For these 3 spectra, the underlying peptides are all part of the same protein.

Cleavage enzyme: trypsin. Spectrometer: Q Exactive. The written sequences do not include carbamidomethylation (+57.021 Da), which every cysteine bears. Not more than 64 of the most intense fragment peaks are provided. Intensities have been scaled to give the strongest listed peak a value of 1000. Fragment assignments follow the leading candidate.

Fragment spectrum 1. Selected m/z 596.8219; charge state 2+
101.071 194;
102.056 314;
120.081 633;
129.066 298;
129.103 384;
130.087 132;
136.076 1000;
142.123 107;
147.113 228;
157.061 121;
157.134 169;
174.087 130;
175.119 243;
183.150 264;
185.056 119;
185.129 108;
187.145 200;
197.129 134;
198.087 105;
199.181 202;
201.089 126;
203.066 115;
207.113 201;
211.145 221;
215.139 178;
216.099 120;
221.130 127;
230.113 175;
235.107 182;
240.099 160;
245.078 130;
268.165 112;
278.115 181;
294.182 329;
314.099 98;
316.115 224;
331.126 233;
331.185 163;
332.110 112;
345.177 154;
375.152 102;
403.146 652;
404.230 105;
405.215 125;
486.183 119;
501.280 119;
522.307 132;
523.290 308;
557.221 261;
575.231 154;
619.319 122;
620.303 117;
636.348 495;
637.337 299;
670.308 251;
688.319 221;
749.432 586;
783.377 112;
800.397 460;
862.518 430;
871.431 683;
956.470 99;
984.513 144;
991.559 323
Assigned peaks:
ion	m/z
y1+	175.119
y4+	522.307
y5+	636.348
y6+	749.432
y7+	862.518
y8+	991.559
b3+	331.126
y5-NH3+	619.319
b2-NH3+	185.056
b3-NH3+	314.099
a2+	174.087
imm(E)	102.056
imm(F)	120.081
Best match: NSELLNSFLR
Estimated probability: 0.99
Apparently also in the isolation window: ITASDEALLAYNTQFK, 3+, precursor 595.64. Ions: y1+ 147.113, b2+ 215.139, y2+ 294.182, y4+ 523.290, y5+ 637.337, b7+ 688.319, y6+ 800.397, y7+ 871.431, y8+ 984.513

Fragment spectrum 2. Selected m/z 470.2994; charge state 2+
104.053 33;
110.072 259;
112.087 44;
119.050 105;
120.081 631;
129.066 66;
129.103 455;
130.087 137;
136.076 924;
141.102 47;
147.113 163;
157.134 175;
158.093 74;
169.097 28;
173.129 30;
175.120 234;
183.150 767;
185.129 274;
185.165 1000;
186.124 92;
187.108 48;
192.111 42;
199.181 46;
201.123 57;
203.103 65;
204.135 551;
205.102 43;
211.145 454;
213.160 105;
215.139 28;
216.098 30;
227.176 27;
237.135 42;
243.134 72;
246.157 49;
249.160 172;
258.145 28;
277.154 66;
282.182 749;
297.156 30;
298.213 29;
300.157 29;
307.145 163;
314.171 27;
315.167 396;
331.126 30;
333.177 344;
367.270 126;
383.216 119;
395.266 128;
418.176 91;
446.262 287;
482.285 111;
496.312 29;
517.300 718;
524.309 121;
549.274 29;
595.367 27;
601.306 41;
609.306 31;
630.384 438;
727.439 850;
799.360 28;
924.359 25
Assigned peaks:
ion	m/z
y1+	147.113
y2+	204.135
y3+	333.177
y4+	446.262
y5+	517.300
y6+	630.384
y7+	727.439
b2+	213.160
y1-H2O+	129.103
y1-NH3+	130.087
y2-H2O+	186.124
y2-NH3+	187.108
y3-H2O+	315.167
a2+	185.165
LA-CO internal	157.134
IP-CO internal	183.150
LA internal	185.129
IP internal	211.145
LE-CO internal	215.139
LE internal	243.134
PLA internal	282.182
LAL internal	298.213
LEG internal	300.157
ALE internal	314.171
IPLA internal	395.266
PLALE internal	524.309
Best match: VIPLALEGK
Estimated probability: 0.99
Apparently also in the isolation window: KEFGFYNETREPADALVHAR, 5+, precursor 470.84. Ions: y1+ 175.120, y2+ 246.157, b2+ 258.145, y3+ 383.216, y4+ 482.285, y5+ 595.367, b5+ 609.306

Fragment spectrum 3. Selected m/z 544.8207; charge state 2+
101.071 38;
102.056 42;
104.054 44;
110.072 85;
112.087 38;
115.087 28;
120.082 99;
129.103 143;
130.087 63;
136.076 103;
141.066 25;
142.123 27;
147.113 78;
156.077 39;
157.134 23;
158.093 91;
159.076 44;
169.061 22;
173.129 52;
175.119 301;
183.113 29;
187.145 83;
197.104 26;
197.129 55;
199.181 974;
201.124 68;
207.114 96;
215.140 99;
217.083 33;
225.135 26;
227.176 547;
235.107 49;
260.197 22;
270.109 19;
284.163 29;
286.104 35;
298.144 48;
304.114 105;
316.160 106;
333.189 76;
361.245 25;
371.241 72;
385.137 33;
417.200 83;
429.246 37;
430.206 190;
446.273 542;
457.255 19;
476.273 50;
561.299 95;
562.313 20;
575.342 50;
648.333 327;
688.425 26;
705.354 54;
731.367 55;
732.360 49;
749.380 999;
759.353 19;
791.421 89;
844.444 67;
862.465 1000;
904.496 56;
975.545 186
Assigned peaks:
ion	m/z
y1+	175.119
y3+	333.189
y4+	446.273
y5+	561.299
y6+	648.333
y7+	749.380
y8+	862.465
y9+	975.545
b2+	227.176
y1-NH3+	158.093
y3-NH3+	316.160
y4-NH3+	429.246
y7-H2O+	731.367
y7-NH3+	732.360
a2+	199.181
SA-H2O internal	141.066
SA internal	159.076
LS-CO internal	173.129
LS-H2O internal	183.113
IT-CO internal	187.145
IT-H2O internal	197.129
LS internal	201.124
IT internal	215.140
TSD-H2O internal	286.104
TSD internal	304.114
ITSD internal	417.200
imm(R-NH3)	112.087
Best match: ILITSDLSAR
Estimated probability: 0.99

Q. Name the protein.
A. DEAD/DEAH box helicase (HMPREF9195_00454, A0AA87TFN6, Treponema medium).

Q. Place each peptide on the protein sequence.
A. VIPLALEGK (32-40), NSELLNSFLR (194-203), ILITSDLSAR (310-319).

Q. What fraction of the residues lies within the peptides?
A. Residue count: 29 covered of 397 total (7%).